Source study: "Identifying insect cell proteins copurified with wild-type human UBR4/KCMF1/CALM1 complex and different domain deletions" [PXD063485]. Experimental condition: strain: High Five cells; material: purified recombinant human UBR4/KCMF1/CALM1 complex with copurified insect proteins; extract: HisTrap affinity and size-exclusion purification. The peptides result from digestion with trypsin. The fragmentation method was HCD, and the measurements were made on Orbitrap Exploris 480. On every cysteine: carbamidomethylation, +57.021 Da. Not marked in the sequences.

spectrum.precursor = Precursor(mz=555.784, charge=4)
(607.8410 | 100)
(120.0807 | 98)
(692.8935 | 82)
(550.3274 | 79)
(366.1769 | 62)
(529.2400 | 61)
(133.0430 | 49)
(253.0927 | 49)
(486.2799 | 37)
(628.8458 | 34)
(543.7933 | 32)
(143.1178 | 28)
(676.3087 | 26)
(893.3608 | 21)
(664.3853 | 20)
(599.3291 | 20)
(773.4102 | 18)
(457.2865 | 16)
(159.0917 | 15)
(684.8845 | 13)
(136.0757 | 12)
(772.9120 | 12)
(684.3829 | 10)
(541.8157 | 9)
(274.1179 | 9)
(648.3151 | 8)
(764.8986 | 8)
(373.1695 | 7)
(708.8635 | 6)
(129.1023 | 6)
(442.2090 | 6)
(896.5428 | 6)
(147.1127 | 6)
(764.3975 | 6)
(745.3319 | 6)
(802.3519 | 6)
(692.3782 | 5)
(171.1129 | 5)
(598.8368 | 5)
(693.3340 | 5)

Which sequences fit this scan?
DHIYFCGLDWNNLLRRK
Probability correct: 0.99
Could also be: nothing close

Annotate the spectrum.
| m/z | ion |
|---|---|
| 120.0807 | imm F |
| 129.1023 | y_1-H2O |
| 133.0430 | imm C(cam) |
| 136.0757 | imm Y |
| 143.1178 | GL-CO internal |
| 147.1127 | y_1 |
| 159.0917 | imm W |
| 171.1129 | GL internal |
| 253.0927 | b_2 |
| 366.1769 | b_3 |
| 457.2865 | y_7++ |
| 529.2400 | b_4 |
| 541.8157 | y_8-NH3++ |
| 550.3274 | y_8++ |
| 598.8368 | y_9-H2O++ |
| 599.3291 | y_9-NH3++ |
| 607.8410 | y_9++ |
| 648.3151 | a_5 |
| 664.3853 | y_10++ |
| 676.3087 | b_5 |
| 684.3829 | y_11-NH3++ |
| 684.8845 | y_11-NH3++ iso1 |
| 692.8935 | y_11++ |
| 764.3975 | y_12-NH3++ |
| 764.8986 | y_12-NH3++ iso1 |
| 772.9120 | y_12++ |
| 773.4102 | y_12++ iso1 |
| 893.3608 | b_7 |
| 896.5428 | y_7-NH3 |